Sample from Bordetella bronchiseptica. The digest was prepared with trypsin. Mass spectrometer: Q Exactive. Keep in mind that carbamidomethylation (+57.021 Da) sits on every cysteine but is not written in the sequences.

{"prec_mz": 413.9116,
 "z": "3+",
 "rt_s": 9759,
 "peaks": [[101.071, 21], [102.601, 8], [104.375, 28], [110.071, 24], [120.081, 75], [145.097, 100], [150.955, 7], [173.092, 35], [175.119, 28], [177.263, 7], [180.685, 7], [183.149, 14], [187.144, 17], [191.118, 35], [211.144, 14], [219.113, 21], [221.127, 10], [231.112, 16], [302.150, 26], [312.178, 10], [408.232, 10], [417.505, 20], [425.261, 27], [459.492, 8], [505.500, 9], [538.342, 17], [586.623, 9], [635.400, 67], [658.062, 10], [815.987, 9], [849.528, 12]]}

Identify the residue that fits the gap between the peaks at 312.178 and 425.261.
Delta = 113.083; match: leucine or isoleucine (L/I) (residue mass 113.084).

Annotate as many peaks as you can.
110.071 is immonium H, 120.081 is immonium F, 145.097 is a2, 173.092 is b2, 175.119 is y1, 183.149 is internal LP-CO, 191.118 is internal AF-CO, 211.144 is internal LP, 219.113 is internal AF, 312.178 is y2, 408.232 is precursor-NH3+++, 425.261 is y3, 538.342 is y4, 635.400 is y5, 849.528 is y7

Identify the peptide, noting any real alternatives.
- TAAFTLPILHR - 99%

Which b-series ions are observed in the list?
b2.

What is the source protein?
DEAD/DEAH box helicase (L490_3800, A0ABR4RAI9), residues 68 to 78.